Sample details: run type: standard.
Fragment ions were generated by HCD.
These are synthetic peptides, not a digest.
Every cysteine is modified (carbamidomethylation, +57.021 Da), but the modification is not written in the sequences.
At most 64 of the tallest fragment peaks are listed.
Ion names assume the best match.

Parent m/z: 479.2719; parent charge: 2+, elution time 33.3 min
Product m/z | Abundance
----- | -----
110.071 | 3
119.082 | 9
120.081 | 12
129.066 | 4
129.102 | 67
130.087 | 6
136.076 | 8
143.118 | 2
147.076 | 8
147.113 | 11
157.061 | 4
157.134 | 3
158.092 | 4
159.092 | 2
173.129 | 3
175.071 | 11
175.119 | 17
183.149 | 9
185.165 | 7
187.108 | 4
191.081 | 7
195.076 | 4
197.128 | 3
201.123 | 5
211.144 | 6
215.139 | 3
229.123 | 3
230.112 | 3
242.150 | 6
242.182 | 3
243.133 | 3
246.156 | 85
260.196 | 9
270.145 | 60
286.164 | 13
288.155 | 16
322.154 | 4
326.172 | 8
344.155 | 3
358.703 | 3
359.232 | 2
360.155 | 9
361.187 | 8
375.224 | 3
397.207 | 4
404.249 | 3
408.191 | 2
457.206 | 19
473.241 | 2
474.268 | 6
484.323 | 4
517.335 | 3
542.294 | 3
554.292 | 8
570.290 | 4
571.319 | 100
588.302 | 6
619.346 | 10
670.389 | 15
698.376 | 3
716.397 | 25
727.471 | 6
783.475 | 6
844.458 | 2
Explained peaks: a2 (147.076), b2-H2O (157.061), y1-NH3 (158.092), SL-CO internal (173.129), b2 (175.071), y1 (175.119), PL-CO internal (183.149), VP internal (197.128), SL internal (201.123), PL internal (211.144), y4-NH3++ (229.123), y2 (246.156), b3-H2O (270.145), y5++ (286.164), b3 (288.155), PLD internal (326.172), y3-NH3 (344.155), y3 (361.187), PLDA internal (397.207), y4 (474.268), y5-NH3 (554.292), y5 (571.319), y6 (670.389), y7 (783.475)
Best hit: SSLVPLDAR (99%)
Mods: none | Elemental formula: C41H72N12O14 | Bonds covered: 7 of 8 | Precursor neutral mass: 956.529 Da